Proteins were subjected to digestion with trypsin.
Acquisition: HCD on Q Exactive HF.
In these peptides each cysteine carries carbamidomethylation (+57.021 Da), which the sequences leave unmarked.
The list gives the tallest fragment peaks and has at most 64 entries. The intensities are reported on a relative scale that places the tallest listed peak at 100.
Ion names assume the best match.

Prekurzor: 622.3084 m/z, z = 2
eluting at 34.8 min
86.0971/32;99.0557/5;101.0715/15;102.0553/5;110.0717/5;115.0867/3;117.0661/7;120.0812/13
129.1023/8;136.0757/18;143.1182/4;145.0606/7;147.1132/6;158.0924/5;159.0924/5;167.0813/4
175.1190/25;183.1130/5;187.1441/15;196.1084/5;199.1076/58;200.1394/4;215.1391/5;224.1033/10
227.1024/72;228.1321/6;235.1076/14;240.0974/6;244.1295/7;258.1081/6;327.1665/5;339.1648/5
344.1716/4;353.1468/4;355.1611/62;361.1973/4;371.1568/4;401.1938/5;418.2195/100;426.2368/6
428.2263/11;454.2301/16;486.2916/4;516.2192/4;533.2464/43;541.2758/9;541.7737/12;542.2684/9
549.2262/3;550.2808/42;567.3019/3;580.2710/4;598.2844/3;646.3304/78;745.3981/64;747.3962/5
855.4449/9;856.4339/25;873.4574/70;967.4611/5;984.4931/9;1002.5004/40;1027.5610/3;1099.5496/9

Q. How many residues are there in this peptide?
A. Peptide length = 11 residues.

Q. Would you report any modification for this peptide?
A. No, there is none to report.

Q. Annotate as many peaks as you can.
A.
y1+	175.12
y2+	361.20
y3+	418.22
y4+	533.25
y5+	646.33
y6+	745.40
y7+	873.46
y8+	1002.50
y9+	1099.55
y9++	550.28
b2+	145.06
b4+	371.16
b6+	598.28
y1-NH3+	158.09
y2-NH3+	344.17
y3-NH3+	401.19
y4-NH3+	516.22
y7-H2O+	855.44
y7-NH3+	856.43
y7-H2O++	428.23
y8-H2O+	984.49
y9-H2O++	541.28
b3-H2O+	224.10
b4-H2O+	353.15
b6-H2O+	580.27
a2+	117.07
internal-PE-CO	199.11
internal-QV-CO	200.14
internal-PE	227.10
internal-QV	228.13
internal-EQ-H2O	240.10
internal-EQ	258.11
internal-PEQ	355.16
internal-PEQV	454.23
imm(L/I)	86.10
imm(Q)	101.07
imm(E)	102.06
imm(W)	159.09
y9-H2O++ 13C	541.77

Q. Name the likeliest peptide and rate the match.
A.
1. GSPEQVIDGWR (99%)